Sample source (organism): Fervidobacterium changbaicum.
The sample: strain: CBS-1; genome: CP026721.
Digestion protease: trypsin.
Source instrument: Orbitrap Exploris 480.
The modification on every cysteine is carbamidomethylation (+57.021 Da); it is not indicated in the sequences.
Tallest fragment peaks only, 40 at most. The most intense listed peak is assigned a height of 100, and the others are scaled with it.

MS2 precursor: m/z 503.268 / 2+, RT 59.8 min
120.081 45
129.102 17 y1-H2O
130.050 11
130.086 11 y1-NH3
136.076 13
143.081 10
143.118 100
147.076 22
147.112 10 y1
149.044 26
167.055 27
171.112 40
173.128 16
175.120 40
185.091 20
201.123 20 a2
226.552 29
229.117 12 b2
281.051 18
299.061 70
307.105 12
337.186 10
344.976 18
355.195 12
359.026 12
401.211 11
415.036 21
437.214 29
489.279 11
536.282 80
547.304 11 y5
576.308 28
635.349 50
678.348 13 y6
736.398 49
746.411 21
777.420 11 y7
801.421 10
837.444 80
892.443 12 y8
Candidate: LDVMTLGEK (confidence 90%)
Intensity explained: 11%
Taxon: Fervidobacterium changbaicum
Precursor neutral mass: 1004.521 Da